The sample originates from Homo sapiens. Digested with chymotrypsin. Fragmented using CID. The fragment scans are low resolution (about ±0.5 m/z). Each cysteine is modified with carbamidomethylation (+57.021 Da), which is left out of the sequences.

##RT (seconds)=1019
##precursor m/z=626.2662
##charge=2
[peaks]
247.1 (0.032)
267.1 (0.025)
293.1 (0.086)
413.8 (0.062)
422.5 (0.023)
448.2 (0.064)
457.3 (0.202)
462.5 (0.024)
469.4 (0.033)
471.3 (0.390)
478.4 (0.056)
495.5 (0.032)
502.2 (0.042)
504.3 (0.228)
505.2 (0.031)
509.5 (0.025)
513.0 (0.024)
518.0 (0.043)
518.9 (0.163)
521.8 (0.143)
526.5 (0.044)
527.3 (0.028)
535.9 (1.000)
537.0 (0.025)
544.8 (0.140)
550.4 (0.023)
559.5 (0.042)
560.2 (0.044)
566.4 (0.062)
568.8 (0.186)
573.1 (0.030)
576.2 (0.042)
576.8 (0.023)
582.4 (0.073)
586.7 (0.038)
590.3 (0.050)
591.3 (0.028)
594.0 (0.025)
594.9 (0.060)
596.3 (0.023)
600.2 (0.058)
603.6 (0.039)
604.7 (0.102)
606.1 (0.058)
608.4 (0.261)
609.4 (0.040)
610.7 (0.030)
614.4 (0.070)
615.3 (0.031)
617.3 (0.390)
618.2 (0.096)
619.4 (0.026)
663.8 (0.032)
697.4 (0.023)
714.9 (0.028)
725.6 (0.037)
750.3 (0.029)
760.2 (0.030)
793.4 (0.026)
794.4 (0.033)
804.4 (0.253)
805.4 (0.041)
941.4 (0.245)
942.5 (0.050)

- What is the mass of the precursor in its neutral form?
  A neutral mass of 1250.518 Da follows from (m/z − 1.00728) × 2.

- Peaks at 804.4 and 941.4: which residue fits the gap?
  The spacing comes out at 137.0. That corresponds to histidine (H), residue mass 137.1.

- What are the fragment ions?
  293.1  y2-H2O
448.2  y3
471.3  b9(2+)
502.2  b4
504.3  y9(2+)
535.9  b10(2+)
568.8  y10(2+)
617.3  p-H2O(2+)
750.3  y7
804.4  b8
805.4  b8 iso1
941.4  b9
942.5  b9 iso1

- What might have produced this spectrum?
  #1 DETRSGSAHEY | high

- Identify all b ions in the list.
  b4, b8, b9 and b10.